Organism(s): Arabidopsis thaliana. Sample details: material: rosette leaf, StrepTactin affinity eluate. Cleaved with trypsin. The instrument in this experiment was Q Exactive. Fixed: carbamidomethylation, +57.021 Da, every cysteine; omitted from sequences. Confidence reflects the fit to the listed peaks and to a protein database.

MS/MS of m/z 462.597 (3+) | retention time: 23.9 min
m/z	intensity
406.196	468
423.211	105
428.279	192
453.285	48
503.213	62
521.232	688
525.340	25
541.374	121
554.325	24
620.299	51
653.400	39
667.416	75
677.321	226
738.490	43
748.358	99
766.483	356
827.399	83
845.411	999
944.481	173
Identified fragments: 423.21 [y9++], 521.23 [y5+], 541.37 [b5+], 620.30 [y6+], 677.32 [y7+], 738.49 [a8+], 748.36 [y8+], 766.48 [b8+], 827.40 [y9-H2O+], 845.41 [y9+], 944.48 [y10+]
Best match: ISLKVPAGVDSGSR
Confidence: 0.90
Modified residues: none; Molecular formula: C59H104N18O20; Matched intensity: 76%; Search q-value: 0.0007; Measured neutral mass: 1384.769 Da